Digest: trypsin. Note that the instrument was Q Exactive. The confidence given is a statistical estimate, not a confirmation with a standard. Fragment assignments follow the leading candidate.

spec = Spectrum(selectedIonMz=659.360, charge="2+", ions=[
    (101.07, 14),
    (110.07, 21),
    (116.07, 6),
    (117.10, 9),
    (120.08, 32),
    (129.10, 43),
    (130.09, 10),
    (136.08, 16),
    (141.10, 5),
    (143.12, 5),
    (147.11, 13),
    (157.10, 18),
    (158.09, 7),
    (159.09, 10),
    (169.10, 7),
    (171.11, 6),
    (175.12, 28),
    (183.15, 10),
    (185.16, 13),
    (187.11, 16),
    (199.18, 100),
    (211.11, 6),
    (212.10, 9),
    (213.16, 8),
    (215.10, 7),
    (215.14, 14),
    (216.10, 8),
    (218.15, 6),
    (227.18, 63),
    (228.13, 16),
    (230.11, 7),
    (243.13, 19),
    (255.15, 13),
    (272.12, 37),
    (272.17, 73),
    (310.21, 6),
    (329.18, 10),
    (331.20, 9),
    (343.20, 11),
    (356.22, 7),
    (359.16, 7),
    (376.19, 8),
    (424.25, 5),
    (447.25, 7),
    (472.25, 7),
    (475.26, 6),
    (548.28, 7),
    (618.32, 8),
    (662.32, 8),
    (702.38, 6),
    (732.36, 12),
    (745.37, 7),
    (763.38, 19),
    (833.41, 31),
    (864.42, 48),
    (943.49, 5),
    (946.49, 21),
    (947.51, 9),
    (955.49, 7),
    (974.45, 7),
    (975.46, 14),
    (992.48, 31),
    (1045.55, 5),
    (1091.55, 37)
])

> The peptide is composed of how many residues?
Residues: 11.

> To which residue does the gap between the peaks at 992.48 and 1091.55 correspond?
Observed 99.07, residue mass 99.07, matched to valine (V).

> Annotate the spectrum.
ion	m/z
a2	199.18
y2	272.17
b2	227.18
y7	864.42
y9	1091.55
imm F	120.08
y8	992.48
y1	175.12
y6	763.38
internal VQ	228.13
y8-NH3	975.46
imm Q	101.07
y2-NH3	255.15
internal IV-CO	185.16
internal VQT	329.18
internal QT-H2O	212.10
internal TN	216.10
internal IV	213.16
y5	662.32
y4	548.28
y1-NH3	158.09
internal QT	230.11

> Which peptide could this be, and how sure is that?
LIVQTTNFEPR [0.99]

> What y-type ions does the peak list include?
y1, y2, y4, y5, y6, y7, y8 and y9.

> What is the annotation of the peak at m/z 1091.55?
The peak at m/z 1091.55 is assigned to y9, which represents the last 9 residues (VQTTNFEPR), charge 1+.

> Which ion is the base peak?
The identity of the m/z 199.18 peak is a2: the first 2 residues (LI), charge 1+, minus CO.

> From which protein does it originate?
Glutamine-dependent NAD(+) synthetase (NCU04648, V5INQ7), residues 464 to 474.